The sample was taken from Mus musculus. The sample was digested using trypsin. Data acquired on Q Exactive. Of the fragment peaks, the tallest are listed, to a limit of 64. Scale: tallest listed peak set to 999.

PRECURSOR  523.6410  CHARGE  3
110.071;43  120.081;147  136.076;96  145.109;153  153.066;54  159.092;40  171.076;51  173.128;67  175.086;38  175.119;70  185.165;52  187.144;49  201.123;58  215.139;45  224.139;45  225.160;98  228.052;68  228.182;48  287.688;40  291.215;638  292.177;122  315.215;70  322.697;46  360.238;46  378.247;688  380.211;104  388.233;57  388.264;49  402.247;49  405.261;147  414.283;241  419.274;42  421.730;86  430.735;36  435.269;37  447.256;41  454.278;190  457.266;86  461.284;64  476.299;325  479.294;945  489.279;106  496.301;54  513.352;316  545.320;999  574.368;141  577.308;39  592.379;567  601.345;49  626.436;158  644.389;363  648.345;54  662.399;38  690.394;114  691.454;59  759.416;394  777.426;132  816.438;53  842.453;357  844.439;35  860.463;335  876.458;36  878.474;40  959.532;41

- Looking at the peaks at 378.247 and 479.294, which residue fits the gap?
  The residue mass of threonine (T) is 101.048, which matches the gap of 101.047.

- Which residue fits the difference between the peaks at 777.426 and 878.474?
  Gap 101.048: threonine (T), residue mass 101.048.

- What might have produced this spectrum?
  - (itraq4)-FLAN(deam)VSTVLTSK(itraq4) - 98%

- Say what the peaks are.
  120.081: immonium F
145.109: whole tag
173.128: internal TV-CO
187.144: internal LT-CO
201.123: internal TV
215.139: internal LT
287.688: y4-H2O²⁺
291.215: y1
292.177: b1
360.238: y2-H2O
378.247: y2
405.261: b2
461.284: y3-H2O
476.299: b3
479.294: y3
574.368: y4-H2O
592.379: y4
662.399: a5
690.394: b5
691.454: y5
759.416: b6-H2O
777.426: b6
860.463: b7-H2O
878.474: b7
959.532: b8-H2O

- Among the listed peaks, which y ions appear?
  y1, y2, y3, y4 and y5.

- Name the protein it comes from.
  Hemoglobin subunit alpha (HBA, P01966, Bos taurus), residues 129 to 140.

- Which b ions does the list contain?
  b1, b2, b3, b5, b6 and b7.

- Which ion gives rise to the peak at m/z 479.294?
  m/z 479.294 is labelled y3, which refers to the last 3 residues (TSK), charge 1+.